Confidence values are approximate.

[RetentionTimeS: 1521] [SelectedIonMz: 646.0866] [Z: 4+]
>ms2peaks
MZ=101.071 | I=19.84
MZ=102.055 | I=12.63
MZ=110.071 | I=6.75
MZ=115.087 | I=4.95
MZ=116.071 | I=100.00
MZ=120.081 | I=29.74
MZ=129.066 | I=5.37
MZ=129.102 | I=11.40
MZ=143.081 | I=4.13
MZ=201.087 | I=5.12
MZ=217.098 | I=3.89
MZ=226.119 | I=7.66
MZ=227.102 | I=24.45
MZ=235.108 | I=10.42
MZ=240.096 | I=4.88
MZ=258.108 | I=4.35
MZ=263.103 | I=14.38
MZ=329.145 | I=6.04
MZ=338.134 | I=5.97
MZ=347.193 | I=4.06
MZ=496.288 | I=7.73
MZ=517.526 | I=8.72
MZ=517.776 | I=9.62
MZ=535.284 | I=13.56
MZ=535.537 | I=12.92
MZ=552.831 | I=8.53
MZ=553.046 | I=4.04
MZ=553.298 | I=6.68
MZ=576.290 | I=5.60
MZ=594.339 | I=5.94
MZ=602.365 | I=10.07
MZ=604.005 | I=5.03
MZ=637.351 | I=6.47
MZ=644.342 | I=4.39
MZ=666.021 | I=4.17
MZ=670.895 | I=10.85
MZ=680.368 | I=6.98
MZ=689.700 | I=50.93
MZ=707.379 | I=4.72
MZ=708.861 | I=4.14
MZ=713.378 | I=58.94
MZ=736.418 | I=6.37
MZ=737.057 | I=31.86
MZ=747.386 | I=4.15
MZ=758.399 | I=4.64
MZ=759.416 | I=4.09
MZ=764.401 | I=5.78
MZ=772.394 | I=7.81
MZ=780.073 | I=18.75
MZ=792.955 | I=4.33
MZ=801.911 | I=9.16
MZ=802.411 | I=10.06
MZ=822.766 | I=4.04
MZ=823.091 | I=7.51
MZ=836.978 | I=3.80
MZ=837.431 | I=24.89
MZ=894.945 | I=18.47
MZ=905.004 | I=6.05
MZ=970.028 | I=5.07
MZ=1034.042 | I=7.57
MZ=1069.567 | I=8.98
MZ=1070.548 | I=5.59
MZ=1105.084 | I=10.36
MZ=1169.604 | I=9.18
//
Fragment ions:
116.071 y1
644.342 y17^3
837.431 y23^3
143.081 b2
329.145 b4
764.401 b8
496.288 b10^2
552.831 b11^2
602.365 b12^2
670.895 b13^2
736.418 b14^2
792.955 b15^2
905.004 b17^2
1034.042 b19^2
689.700 b19^3
1069.567 b20^2
713.378 b20^3
1105.084 b21^2
737.057 b21^3
1169.604 b22^2
780.073 b22^3
822.766 b23^3
226.119 y2-18
227.102 y2-17
576.290 b6-18
747.386 b8-17
115.087 a2
129.066 int AG
201.087 int EA
240.096 int EQ-18
258.108 int EQ
101.071 imm Q
102.055 imm E
110.071 imm H
Peptide: AAGEKHGIKVIVHMLSHEEAAEQP, 50% / AAGEKHGLKVIVHMLSHEEAAEQP, 50%
Precursor neutral mass: 2580.317 Da

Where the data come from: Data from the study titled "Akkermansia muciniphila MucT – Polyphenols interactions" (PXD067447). Species: Akkermansia muciniphila ATCC BAA-835. Conditions of this sample: strain: MucT (ATCC BAA-835); material: cells; medium: basal medium; treatment: vehicle control; time: 21 h. The protein sample was treated with trypsin for digestion. Instrument: Orbitrap Exploris 480, HCD.